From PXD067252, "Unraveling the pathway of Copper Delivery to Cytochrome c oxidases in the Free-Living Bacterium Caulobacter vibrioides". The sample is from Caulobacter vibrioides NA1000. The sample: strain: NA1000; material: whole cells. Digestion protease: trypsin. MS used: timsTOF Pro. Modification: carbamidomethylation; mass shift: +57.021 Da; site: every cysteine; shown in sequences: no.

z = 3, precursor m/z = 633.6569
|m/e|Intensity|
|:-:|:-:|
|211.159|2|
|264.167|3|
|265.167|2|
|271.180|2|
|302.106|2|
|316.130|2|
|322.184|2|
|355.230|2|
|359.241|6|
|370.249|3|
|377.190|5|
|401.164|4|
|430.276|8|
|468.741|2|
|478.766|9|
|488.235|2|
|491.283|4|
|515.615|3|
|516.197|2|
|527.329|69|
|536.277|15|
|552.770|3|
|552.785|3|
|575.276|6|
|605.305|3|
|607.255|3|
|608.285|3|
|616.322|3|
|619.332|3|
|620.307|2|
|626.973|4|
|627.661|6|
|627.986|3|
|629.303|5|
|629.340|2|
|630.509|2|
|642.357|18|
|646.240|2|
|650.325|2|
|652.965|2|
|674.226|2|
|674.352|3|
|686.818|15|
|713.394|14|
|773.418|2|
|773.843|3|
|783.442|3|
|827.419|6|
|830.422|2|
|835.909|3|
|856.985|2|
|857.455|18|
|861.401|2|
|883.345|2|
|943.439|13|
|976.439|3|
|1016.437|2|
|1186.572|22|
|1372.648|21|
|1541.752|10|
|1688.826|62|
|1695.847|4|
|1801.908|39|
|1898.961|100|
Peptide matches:
  PLFDRVEVDDADPAALR	99%
Molecular formula: C83H131N23O28; Calculated monoisotopic mass: 1897.9534 Da; Bond coverage: 12 of 16; From protein: NADPH--hemoprotein reductase (CCNA_03159, A0A0H3CBK6); Location: 169-185; Neutral mass: 1897.949 Da; Peptide ends: one end was not made by the enzyme
Identified fragments: 264.167 = y5++; 271.180 = y2-NH3; 359.241 = y3; 401.164 = internal VDDA; 430.276 = y4; 478.766 = b8++; 527.329 = y5; 536.277 = b9++; 620.307 = b11-H2O++; 627.661 = parent-H2O+++; 627.986 = parent-NH3+++; 629.303 = b11++; 629.340 = b5; 642.357 = y6; 686.818 = b12++; 713.394 = y7; 835.909 = y15-H2O++; 857.455 = b7; 943.439 = y9; 1186.572 = b10; 1372.648 = b12; 1541.752 = y14; 1688.826 = y15; 1801.908 = y16; 1898.961 = parent